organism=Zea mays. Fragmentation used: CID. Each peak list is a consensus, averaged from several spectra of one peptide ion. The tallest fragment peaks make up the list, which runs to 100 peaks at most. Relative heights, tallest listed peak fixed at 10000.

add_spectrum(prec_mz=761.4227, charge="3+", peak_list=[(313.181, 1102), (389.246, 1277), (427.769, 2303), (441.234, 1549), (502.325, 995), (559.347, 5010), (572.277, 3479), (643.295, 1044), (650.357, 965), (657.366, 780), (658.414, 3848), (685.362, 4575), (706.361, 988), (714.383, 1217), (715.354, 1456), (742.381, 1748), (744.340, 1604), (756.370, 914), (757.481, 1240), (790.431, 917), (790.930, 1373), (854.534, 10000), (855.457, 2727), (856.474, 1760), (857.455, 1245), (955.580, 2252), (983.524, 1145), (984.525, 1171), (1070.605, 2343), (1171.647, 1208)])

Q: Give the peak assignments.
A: 389.246 = y3+, 502.325 = y4+, 559.347 = y5+, 658.414 = y6+, 757.481 = y7+, 854.534 = y8+, 427.769 = y8++, 955.580 = y9+, 1070.605 = y10+, 1171.647 = y11+, 650.357 = y12++, 714.383 = y13++, 313.181 = b3+, 441.234 = b4+, 572.277 = b5+, 685.362 = b6+, 742.381 = b7+, 855.457 = b8+, 983.524 = b9+, 790.431 = y15-H2O++, 790.930 = y15-NH3++, 657.366 = a6+, 856.474 = b8+ isotope, 984.525 = b9+ isotope

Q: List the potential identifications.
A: ALQQMLGLQQTDTPVVGIITR
P(correct): 99%

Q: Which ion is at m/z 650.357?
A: Ion y12++ is the peak at m/z 650.357: the last 12 residues (QTDTPVVGIITR), charge 2+.

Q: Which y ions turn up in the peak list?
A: y3, y4, y5, y6, y7, y8, y9, y10, y11, y12 and y13.

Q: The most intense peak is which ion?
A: m/z 854.534: y8+, the last 8 residues (PVVGIITR), charge 1+.